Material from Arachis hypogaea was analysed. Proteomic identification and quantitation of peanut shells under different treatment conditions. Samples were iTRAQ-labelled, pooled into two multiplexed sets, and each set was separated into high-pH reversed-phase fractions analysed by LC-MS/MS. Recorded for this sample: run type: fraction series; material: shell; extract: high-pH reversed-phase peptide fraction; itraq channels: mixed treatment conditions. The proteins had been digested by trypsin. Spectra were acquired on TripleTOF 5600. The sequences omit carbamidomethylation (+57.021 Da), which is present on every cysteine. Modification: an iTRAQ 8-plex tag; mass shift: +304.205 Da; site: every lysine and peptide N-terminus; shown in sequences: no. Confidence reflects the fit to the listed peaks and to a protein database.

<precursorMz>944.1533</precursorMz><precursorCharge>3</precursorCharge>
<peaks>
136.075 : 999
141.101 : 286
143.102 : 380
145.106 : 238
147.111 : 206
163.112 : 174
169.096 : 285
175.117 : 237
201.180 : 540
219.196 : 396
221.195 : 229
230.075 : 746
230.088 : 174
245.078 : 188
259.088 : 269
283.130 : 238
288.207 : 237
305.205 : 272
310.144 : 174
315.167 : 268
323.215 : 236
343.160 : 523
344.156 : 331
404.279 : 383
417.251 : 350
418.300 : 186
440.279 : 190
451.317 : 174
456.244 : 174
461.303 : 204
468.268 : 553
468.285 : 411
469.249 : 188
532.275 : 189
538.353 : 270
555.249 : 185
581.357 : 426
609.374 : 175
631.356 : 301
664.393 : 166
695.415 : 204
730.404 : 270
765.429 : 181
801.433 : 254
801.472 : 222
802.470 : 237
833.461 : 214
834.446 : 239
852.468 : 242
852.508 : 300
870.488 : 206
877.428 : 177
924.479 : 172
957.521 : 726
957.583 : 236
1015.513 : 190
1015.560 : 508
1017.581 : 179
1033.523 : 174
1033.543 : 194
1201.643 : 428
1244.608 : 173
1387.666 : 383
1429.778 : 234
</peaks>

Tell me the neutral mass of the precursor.
2829.438 Da, which is the difference m/z − 1.00728 multiplied by 3.

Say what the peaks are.
136.075 [imm. Y] | 175.117 [y1] | 288.207 [y2] | 343.160 [int. DGVA] | 417.251 [y3] | 440.279 [a1] | 468.268 [b1] | 532.275 [y4] | 581.357 [b2] | 664.393 [b3-H2O] | 730.404 [y6] | 765.429 [b4-H2O] | 801.433 [y7] | 852.468 [b5-H2O] | 870.488 [b5] | 957.521 [y9] | 1015.513 [y20-H2O 2+] | 1015.560 [b6-H2O] | 1033.543 [b6] | 1201.643 [b8] | 1387.666 [y14]

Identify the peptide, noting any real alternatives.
{"YLTTSYPALEGSGNDGVAVVDELR": "99%"}

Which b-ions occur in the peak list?
b1, b2, b5, b6 and b8.

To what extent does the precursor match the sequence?
The calculated m/z equals 944.1519; accordingly, the error equals +1.5 ppm.

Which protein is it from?
Importin N-terminal domain-containing protein (Ahy_A06g027687, A0A445CPG8), residues 259 to 282; it is shared, with other genes numbering 1.